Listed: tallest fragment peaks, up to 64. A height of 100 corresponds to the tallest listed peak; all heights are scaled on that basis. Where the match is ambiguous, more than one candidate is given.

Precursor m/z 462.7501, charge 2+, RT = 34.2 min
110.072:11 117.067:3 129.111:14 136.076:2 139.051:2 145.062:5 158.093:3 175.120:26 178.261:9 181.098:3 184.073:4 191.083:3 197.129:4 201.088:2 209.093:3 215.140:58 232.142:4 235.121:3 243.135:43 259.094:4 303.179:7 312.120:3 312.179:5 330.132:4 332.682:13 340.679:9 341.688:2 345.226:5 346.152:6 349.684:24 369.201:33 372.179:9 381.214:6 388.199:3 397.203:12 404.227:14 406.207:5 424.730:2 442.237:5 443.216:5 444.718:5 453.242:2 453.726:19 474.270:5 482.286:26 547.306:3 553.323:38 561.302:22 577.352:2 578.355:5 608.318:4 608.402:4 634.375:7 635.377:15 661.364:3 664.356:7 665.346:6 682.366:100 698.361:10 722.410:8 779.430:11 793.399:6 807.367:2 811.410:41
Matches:
- LEEALGHR: 0.50
- IEEALGHR: 0.50
Precursor neutral mass: 923.486 Da
Peak identities under the best match: {"110.072": "imm(H)", "158.093": "y1-NH3", "175.120": "y1", "201.088": "EA internal", "215.140": "a2", "243.135": "b2", "259.094": "EE internal", "312.120": "EEA-H2O internal", "312.179": "y2", "330.132": "EEA internal", "332.682": "y6-H2O++", "341.688": "y6++", "369.201": "y3", "372.179": "b3", "397.203": "y7-H2O++", "406.207": "y7++", "443.216": "b4", "482.286": "y4", "553.323": "y5", "664.356": "y6-H2O", "665.346": "y6-NH3", "682.366": "y6", "793.399": "y7-H2O", "811.410": "y7"}

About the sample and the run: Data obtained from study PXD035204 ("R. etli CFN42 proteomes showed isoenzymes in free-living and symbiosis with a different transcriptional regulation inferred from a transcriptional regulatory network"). Sample organism: Rhizobium etli CFN 42. Experimental condition: strain: CFN42; material: bacteroids from root nodules; setting: symbiosis with Phaseolus vulgaris; time: 18 days post-inoculation. The sample was digested using trypsin. Which instrument and fragmentation? LTQ and HCD.